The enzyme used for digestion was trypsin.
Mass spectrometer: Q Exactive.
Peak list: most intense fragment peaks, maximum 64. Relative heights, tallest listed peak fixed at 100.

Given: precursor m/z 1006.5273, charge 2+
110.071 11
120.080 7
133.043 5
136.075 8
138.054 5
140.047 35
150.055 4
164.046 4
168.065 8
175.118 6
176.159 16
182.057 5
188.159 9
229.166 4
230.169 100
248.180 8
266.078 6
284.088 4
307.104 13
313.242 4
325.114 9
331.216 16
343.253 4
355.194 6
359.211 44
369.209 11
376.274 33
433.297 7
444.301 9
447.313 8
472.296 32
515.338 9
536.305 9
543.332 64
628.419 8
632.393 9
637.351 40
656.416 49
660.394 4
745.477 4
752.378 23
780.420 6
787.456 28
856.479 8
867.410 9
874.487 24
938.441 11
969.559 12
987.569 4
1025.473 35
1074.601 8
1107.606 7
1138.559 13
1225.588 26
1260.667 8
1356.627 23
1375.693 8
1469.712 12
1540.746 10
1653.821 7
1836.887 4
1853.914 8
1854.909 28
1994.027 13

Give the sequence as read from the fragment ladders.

Precursor m/z 1006.5273 at 2+ works out to 2011.040 Da neutral mass.

Start at 19.018 (water plus a proton) and follow the y series from the C-terminus:
y1 376.274: +357.256 = K(+229.16)
y2 536.305: +160.031 = C(+57.02)
y3 637.351: +101.046 = T
y4 752.378: +115.027 = D
y5 867.410: +115.032 = D
y6 938.441: +71.031 = A
y7 1025.473: +87.032 = S
y8 1138.559: +113.086 = L/I
y9 1225.588: +87.029 = S
y10 1356.627: +131.039 = M
y11 1469.712: +113.085 = L/I
y12 1540.746: +71.034 = A
y13 1653.821: +113.075 = L/I
Whole peptide (MH+) minus the last y ion: 358.23 = E with the terminal +229.16

b ions: N-terminus first, starting mass one proton (1.007):
b1 359.211: +358.204 = E with the terminal +229.16
b2 472.296: +113.085 = L/I
b3 543.332: +71.036 = A
b4 656.416: +113.084 = L/I
b5 787.456: +131.040 = M
b6 874.487: +87.031 = S
b7 987.569: +113.082 = L/I
b8 1074.601: +87.032 = S
b ion 1260.667: +186.066 = tentatively W, or A + D, or E + G, order unknown
b ion 1375.693: +115.026 = D
Subtract the last b ion from the whole peptide (MH+, less water): 618.34 = a gap, not read here

Peptide match [TMT6plex]-ELALMSISADDTC[Carbamidomethyl]K[TMT6plex]; calc. mass 2011.037 Da. The ladders do not distinguish L from I.

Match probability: 0.99
Peak labels: 376.274: y1 +K[TMT6plex], 536.305: y2 +C[Carbamidomethyl], 637.351: y3 +T, 752.378: y4 +D, 867.410: y5 +D, 938.441: y6 +A, 1025.473: y7 +S, 1138.559: y8 +I, 1225.588: y9 +S, 1356.627: y10 +M, 1469.712: y11 +L, 1540.746: y12 +A, 1653.821: y13 +L, 359.211: b1 +[TMT6plex]-E, 472.296: b2 +L, 543.332: b3 +A, 656.416: b4 +L, 787.456: b5 +M, 874.487: b6 +S, 987.569: b7 +I, 1074.601: b8 +S, 1260.667: b10 +AD, 1375.693: b11 +D, 856.479: b6-H2O, 969.559: b7-H2O, 331.216: a1, 444.301: a2, 515.338: a3, 628.419: a4, 133.043: immonium C(cam), 230.169: intact tag